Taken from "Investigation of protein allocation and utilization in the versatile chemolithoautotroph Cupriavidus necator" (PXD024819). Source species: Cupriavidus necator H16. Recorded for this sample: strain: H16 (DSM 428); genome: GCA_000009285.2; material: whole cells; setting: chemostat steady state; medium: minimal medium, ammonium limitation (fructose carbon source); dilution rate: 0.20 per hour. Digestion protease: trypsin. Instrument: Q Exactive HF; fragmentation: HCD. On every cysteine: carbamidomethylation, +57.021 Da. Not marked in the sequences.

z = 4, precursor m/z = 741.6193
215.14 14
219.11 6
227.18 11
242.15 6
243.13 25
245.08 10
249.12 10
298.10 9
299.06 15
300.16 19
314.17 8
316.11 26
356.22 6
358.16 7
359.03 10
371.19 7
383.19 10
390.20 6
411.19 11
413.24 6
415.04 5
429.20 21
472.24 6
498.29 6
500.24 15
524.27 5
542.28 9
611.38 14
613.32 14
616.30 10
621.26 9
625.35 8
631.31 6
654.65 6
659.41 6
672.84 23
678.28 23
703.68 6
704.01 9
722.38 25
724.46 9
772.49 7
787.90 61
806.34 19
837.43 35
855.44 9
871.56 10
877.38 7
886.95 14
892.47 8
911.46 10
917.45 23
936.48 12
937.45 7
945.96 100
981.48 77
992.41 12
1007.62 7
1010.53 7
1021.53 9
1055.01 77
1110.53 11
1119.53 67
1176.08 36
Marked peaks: y6+ = 892.47; y9++ = 616.30; y10++ = 672.84; y11++ = 722.38; y12++ = 787.90; y13++ = 837.43; y14++ = 917.45; y15++ = 945.96; y16++ = 981.48; y16+++ = 654.65; y17++ = 1055.01; y17+++ = 703.68; y18++ = 1119.53; y19++ = 1176.08; b3+ = 314.17; b4+ = 429.20; b5+ = 500.24; b6+ = 613.32; b8+ = 855.44; y15-NH3++ = 937.45; y18-H2O++ = 1110.53; b4-H2O+ = 411.19; a5+ = 472.24; internal-LE-CO = 215.14; internal-FA = 219.11; internal-LL = 227.18; internal-LE = 243.13; internal-ED = 245.08; internal-EDA-H2O = 298.10; internal-DAL = 300.16; internal-EDA = 316.11; internal-LLE = 356.22; internal-LED = 358.16; internal-LEF = 390.20; internal-DALL = 413.24; y17+++ M+1 = 704.01
Peptide call: ALEDALLEFAGCVMVISHDRWFLDR (confidence 99%)
Precursor mass error: +0.4 ppm
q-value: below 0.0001
Taxon: Cupriavidus necator
Observed mass: 2962.448 Da
Stretches of unproven order: A1-E3, S17-D19, R20-R25